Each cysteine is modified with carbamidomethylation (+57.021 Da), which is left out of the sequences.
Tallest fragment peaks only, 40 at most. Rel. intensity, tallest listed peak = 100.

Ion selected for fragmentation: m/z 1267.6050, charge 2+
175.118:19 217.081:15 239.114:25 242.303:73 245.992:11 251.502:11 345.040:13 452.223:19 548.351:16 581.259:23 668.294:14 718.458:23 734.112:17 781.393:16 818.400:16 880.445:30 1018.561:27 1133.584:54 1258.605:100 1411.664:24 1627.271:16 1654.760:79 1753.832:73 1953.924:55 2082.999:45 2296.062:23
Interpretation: HTNVESLVNEYDDNGEGIILFR (almost certain, 99%)
Molecular formula: C110H168N30O39 | Calculated monoisotopic mass: 2533.2085 Da | Intensity explained: 81% | Backbone bonds with an ion: 12 of 21 | Protein: Protein disulfide-isomerase A3 (PDIA3, P30101) | Location: 186-207 | Observed mass: 2533.195 Da
What each peak is: 175.118 -> y1 | 548.351 -> y4 | 718.458 -> y6 | 1018.561 -> y9 | 1133.584 -> y10 | 1411.664 -> y12 | 1654.760 -> y14 | 1753.832 -> y15 | 1953.924 -> y17 | 2082.999 -> y18 | 2296.062 -> y20 | 239.114 -> b2 | 452.223 -> b4 | 581.259 -> b5 | 668.294 -> b6 | 781.393 -> b7 | 880.445 -> b8 | 1258.605 -> prec-H2O++ | 217.081 -> internal ES

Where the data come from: Taxon: Homo sapiens. The sample: strain: HCA2-hTert; material: primary fibroblasts; genotype: wild type; treatment: heavy SILAC labeling (13C6 Arg, 13C6 Lys); time: 4 days of labeling; medium: SILAC MEM with 15% dialyzed FBS; setting: confluent quiescent culture; fraction: 3. Precursor fragmentation: HCD.